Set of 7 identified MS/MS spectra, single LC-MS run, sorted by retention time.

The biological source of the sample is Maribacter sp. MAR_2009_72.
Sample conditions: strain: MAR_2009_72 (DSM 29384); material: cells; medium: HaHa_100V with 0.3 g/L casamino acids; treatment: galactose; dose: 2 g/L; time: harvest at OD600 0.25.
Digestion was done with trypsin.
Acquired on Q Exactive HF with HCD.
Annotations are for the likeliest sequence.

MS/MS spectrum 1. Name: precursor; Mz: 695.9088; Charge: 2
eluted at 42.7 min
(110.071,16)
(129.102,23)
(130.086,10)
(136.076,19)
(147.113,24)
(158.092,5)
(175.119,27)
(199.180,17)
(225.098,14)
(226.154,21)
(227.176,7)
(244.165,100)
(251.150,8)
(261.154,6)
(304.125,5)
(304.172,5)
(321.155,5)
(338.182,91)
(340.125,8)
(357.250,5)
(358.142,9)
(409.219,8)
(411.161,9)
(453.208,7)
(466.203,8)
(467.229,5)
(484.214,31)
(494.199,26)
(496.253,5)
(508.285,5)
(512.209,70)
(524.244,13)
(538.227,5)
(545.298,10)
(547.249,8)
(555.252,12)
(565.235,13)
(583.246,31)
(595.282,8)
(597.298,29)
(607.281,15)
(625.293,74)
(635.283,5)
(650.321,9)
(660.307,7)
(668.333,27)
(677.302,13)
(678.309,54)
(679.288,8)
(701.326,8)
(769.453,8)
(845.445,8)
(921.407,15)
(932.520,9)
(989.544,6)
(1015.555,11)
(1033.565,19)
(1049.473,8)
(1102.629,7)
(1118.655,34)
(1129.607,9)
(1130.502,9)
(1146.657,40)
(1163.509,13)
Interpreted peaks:
129.102,y1-H2O
130.086,y1-NH3
136.076,imm(Y)
147.113,y1
226.154,y2-H2O
244.165,y2
357.250,y3
508.285,b9-H2O++
769.453,b7
932.520,b8
1015.555,b9-H2O
1033.565,b9
1118.655,a10
1146.657,b10
Ranked matches:
#1 LREVTLGYTLPK as its M+1 isotope 0.90

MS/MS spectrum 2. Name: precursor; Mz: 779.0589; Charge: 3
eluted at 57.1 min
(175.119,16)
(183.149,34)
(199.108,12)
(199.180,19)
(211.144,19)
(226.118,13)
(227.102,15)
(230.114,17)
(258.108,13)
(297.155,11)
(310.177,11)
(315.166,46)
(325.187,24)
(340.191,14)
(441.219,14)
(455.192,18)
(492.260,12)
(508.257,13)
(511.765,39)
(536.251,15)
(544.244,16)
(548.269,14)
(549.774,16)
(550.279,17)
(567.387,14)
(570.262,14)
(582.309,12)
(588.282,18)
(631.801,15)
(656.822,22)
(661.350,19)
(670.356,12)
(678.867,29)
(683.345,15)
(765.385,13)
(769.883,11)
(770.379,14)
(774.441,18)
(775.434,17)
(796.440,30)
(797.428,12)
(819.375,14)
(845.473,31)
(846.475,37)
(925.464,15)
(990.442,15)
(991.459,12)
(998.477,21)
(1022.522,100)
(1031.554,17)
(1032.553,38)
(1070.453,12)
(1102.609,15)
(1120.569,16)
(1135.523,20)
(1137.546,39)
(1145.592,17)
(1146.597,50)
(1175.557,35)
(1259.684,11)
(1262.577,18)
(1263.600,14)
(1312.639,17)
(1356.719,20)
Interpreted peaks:
297.155,b3-H2O
310.177,y2
315.166,b3
441.219,y3
492.260,b9++
508.257,b5-H2O
511.765,y8++
549.774,b10++
550.279,b10++ iso1
570.262,y4
582.309,int(PELLE)
656.822,b12++
683.345,y5
925.464,y7
1022.522,y8
1137.546,y9
1312.639,b12
Ranked matches:
#1 KADPNKTLDDVDPELLEMYK as its M+1 isotope 0.99

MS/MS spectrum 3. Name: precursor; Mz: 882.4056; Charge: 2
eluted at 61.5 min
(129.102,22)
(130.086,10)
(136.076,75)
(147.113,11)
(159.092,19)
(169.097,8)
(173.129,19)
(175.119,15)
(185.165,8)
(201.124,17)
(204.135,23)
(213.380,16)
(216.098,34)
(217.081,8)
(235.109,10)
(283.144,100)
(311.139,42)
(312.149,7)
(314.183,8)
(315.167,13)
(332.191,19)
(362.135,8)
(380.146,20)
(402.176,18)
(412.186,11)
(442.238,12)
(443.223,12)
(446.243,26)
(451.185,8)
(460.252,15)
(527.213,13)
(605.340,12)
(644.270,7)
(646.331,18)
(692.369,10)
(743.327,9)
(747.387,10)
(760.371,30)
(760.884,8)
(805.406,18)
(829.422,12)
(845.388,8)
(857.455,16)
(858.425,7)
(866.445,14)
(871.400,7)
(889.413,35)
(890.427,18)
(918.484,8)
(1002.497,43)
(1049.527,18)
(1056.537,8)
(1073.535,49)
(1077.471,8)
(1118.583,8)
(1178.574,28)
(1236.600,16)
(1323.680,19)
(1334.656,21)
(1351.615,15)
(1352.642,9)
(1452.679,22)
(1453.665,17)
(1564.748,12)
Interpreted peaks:
129.102,y1-H2O
130.086,y1-NH3
136.076,imm(Y)
147.113,y1
159.092,imm(W)
204.135,y2
217.081,int(TD)
235.109,int(YA)
283.144,a2
311.139,b2
314.183,y3-H2O
315.167,y3-NH3
332.191,y3
362.135,int(YTD-H2O)
380.146,int(YTD)
412.186,b3
442.238,y4-H2O
443.223,y4-NH3
460.252,y4
527.213,b4
646.331,y5
760.371,y6
871.400,y7-H2O
889.413,y7
1002.497,y8
1073.535,y9
1236.600,y10
1351.615,y11
1452.679,y12
Ranked matches:
#1 FYTDYALENWQQGK as its M+1 isotope 0.99

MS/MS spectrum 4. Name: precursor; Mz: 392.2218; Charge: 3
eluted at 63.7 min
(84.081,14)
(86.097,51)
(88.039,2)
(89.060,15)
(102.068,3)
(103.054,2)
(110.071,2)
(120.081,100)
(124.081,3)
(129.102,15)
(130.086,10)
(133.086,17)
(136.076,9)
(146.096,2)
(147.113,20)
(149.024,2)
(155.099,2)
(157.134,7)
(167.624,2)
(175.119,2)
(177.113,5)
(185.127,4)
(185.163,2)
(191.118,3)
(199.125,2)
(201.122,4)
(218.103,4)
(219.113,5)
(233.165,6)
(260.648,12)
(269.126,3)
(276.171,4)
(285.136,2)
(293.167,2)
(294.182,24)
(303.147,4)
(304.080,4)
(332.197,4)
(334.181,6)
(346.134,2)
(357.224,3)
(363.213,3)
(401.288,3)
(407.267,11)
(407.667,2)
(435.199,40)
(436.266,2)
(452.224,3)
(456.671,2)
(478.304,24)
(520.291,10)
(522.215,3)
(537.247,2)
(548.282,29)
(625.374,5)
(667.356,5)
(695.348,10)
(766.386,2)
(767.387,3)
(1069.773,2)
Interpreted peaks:
84.081,imm(K-NH3)
86.097,imm(L/I)
88.039,imm(D)
120.081,imm(F)
129.102,y1-H2O
130.086,y1-NH3
136.076,imm(Y)
147.113,y1
157.134,int(AL-CO)
185.127,int(AL)
191.118,int(FA-CO)
218.103,b3++
219.113,int(FA)
276.171,y2-H2O
294.182,y2
303.147,b2-NH3
332.197,int(IFA)
407.267,y3
435.199,b3
478.304,y4
520.291,a4
548.282,b4
625.374,y5
667.356,a5
695.348,b5
766.386,b6
767.387,b6 iso1
Ranked matches:
#1 YRDIFALFK as its M+2 isotope 0.99

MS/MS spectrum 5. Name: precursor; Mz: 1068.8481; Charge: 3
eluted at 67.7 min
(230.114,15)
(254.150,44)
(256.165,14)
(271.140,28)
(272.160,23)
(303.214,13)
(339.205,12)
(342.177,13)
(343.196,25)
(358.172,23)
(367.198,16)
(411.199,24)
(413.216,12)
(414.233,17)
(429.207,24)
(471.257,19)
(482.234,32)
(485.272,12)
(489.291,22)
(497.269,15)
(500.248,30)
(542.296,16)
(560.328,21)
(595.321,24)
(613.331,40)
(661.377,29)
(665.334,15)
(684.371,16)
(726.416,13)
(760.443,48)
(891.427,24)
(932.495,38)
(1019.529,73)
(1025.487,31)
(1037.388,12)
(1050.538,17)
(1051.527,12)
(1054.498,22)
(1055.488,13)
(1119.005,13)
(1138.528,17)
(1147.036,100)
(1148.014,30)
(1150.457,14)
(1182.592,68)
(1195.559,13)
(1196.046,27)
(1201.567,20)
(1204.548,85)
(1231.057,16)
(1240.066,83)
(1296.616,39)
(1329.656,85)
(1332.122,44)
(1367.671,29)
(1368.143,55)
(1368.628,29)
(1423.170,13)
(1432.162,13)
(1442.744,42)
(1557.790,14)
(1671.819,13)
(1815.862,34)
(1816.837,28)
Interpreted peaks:
230.114,int(SAA)
254.150,b3-H2O
256.165,int(AAL)
271.140,int(AAQ)
272.160,b3
303.214,y2
342.177,int(AAQA)
343.196,b4
358.172,int(SAAQ)
471.257,b5
489.291,y3
542.296,b6
560.328,y4
595.321,b7-H2O
613.331,b7
661.377,y5
665.334,y11++
726.416,b8
760.443,y6
932.495,y8
1019.529,y9
1025.487,y18++
1138.528,b13-NH3
1147.036,y21++
1182.592,y10
1196.046,y22-NH3++
1204.548,y22++
1231.057,y23-H2O++
1240.066,y23++
1296.616,y24++
1329.656,y11
1332.122,y25++
1423.170,y27-NH3++
1442.744,y12
1557.790,y13
1671.819,y14
1815.862,y16
Ranked matches:
#1 ISAAQAALAN(+0.98)GGESFGSNDIFYSGDVTAWRK 0.90

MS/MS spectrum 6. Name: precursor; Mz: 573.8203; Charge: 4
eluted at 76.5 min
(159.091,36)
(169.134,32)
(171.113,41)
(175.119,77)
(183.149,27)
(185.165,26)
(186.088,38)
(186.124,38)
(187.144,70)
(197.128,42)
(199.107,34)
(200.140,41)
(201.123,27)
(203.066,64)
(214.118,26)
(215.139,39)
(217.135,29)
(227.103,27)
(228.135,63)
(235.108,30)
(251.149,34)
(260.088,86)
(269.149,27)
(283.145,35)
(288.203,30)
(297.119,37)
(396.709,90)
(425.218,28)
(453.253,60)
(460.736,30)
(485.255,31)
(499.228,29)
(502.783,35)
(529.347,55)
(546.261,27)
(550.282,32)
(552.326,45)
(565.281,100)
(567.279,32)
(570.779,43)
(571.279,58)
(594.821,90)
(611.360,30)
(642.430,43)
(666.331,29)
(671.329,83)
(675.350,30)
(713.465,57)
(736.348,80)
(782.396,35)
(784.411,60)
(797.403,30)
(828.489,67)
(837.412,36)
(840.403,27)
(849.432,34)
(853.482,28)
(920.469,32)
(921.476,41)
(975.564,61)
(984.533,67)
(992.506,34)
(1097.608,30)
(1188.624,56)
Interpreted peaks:
159.091,imm(W)
175.119,y1
283.145,b5++
396.709,b7++
453.253,b8++
485.255,y3
502.783,b9++
552.326,b10++
565.281,b5
594.821,y9++
671.329,y4
784.411,y5
921.476,y6
992.506,y7
1188.624,y9
Ranked matches:
#1 DRVGHINLVVPVAHIWYFR as its M+1 isotope 0.99

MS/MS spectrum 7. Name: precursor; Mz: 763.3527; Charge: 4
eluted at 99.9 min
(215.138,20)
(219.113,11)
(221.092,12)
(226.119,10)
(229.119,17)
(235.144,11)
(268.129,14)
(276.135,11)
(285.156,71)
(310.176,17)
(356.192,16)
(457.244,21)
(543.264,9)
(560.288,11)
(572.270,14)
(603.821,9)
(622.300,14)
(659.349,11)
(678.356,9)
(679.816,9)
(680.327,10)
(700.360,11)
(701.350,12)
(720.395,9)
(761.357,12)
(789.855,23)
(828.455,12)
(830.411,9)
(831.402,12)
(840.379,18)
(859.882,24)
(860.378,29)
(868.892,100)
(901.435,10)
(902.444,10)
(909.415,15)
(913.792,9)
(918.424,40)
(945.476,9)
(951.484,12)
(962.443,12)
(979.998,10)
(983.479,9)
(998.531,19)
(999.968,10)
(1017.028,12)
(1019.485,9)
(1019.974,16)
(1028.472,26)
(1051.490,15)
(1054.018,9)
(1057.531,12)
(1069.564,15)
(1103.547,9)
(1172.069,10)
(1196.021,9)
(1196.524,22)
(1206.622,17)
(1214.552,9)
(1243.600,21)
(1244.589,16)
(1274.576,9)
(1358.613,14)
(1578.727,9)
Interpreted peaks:
219.113,int(AF)
221.092,int(GY)
268.129,b3-NH3
276.135,int(AFG)
285.156,b3
310.176,y2
356.192,b4
457.244,y3
543.264,b6-NH3
560.288,b6
572.270,y4
622.300,y10++
659.349,b7
679.816,y11++
700.360,y5
761.357,y12++
789.855,y13++
828.455,y6
831.402,b9
840.379,y14++
859.882,y15-H2O++
860.378,y15-NH3++
868.892,y15++
909.415,y16-H2O++
918.424,y16++
999.968,y17++
1028.472,y18++
1051.490,b11
1057.531,y8
1196.021,y21++
1196.524,b12-H2O
1214.552,b12
1243.600,y10
1358.613,y11
1578.727,y13
Ranked matches:
#1 NAVAFGVN(+0.98)GYGYVGTGYDGENDKKDFYK as its M+1 isotope 0.90